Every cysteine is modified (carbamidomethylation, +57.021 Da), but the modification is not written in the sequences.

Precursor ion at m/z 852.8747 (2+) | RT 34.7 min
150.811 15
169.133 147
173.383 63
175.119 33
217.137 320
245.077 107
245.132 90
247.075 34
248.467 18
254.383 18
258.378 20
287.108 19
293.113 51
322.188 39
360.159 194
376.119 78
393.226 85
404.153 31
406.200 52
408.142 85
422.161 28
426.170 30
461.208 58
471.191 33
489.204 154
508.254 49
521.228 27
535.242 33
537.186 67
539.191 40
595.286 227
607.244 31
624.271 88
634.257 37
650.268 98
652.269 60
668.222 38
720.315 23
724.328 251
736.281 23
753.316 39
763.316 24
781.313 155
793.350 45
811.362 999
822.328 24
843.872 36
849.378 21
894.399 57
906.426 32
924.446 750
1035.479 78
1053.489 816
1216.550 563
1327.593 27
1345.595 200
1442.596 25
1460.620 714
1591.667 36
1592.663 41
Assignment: LMDEYQ[Deamidated]LSESDAFR, 0.99
Error: -0.0 ppm
Matched intensity: 90%
Backbone bonds with an ion: 13 of 13
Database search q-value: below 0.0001
From protein: Putative transcriptional regulatory protein pdtaR (pdtaR, A0A0D8FS13)
Position in protein: 158-171
Species: Ferrimicrobium acidiphilum
Observed mass: 1703.735 Da
Residues whose order the peaks leave open: none
Assignments:
- y(1), 175.119
- a(2), 217.137
- int(DE), 245.077
- b(2), 245.132
- int(MD), 247.075
- int(EY), 293.113
- y(2), 322.188
- b(3), 360.159
- int(MDE), 376.119
- y(3), 393.226
- int(YQ[Deamidated]L), 406.200
- int(DEY), 408.142
- int(EYQ[Deamidated]), 422.161
- a(4), 461.208
- b(4)-H2O, 471.191
- b(4), 489.204
- y(4), 508.254
- int(EYQ[Deamidated]L), 535.242
- int(DEYQ[Deamidated]), 537.186
- y(5), 595.286
- a(5), 624.271
- b(5)-H2O, 634.257
- b(5), 652.269
- y(6), 724.328
- a(6), 753.316
- b(6), 781.313
- y(7)-H2O, 793.350
- y(7), 811.362
- parent-H2O(2+), 843.872
- b(7), 894.399
- y(8)-H2O, 906.426
- y(8), 924.446
- y(9)-H2O, 1035.479
- y(9), 1053.489
- y(10), 1216.550
- y(11)-H2O, 1327.593
- y(11), 1345.595
- y(12), 1460.620
- y(13), 1591.667
- y(13) M+1, 1592.663

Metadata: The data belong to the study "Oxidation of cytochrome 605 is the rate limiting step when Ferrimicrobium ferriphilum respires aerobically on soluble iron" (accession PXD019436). Biological source: Ferrimicrobium acidiphilum DSM 19497. Recorded for this sample: strain: DSM 19497; material: cells. Proteins were proteolysed with trypsin. Precursors were fragmented using HCD; instrument: Orbitrap Fusion.